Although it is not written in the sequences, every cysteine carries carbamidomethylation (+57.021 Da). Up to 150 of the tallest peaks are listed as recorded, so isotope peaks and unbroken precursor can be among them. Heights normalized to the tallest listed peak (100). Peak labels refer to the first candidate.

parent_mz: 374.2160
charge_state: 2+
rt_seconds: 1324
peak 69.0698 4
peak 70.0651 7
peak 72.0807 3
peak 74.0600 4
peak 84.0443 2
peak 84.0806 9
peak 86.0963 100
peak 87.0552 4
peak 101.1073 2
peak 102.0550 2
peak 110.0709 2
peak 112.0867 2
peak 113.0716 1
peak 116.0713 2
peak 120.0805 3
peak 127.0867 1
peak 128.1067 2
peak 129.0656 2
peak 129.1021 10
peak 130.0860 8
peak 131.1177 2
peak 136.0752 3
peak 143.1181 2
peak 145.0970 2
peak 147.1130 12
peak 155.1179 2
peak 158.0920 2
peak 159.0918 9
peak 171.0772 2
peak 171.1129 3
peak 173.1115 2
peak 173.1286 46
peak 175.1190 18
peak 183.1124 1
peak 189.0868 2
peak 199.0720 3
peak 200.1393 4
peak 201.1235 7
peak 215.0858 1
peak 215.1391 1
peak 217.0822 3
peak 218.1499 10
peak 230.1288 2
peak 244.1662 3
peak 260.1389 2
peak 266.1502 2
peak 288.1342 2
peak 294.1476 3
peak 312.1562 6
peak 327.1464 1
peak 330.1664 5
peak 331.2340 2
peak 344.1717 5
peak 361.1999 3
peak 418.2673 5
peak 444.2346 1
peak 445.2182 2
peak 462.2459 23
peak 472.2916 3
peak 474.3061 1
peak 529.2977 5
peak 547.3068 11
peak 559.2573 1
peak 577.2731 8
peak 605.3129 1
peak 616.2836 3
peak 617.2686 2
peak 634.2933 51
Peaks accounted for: 84.0443 (immonium E-H2O), 84.0806 (immonium K-NH3), 86.0963 (immonium L/I), 101.1073 (immonium K), 102.0550 (immonium E), 129.1021 (y1-H2O), 130.0860 (y1-NH3), 147.1130 (y1), 173.1286 (a2), 183.1124 (b2-H2O), 189.0868 (internal ES-CO), 199.0720 (internal ES-H2O), 200.1393 (y2-H2O), 201.1235 (b2), 217.0822 (internal ES), 218.1499 (y2), 312.1562 (b3-H2O), 330.1664 (b3), 331.2340 (y3), 418.2673 (y4), 529.2977 (y5-H2O), 547.3068 (y5)
Possible peptides:
#1 SLESLAK | secure
Modified residues: none | Intensity explained: 56% | Cleavages seen: 5 of 6 | Source protein: ER membrane protein complex subunit 3 (TGME49_230100, A0A125YFK0) | Precursor neutral mass: 746.417 Da | Order not shown by the fragments: S1-L2

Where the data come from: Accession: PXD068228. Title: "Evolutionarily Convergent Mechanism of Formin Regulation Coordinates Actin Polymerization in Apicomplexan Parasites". Taxonomy: Toxoplasma gondii ME49. Recorded for this sample: strain: ME49; extract: in-gel tryptic digest. Protein cleavage by trypsin. MS instrument: Orbitrap Eclipse.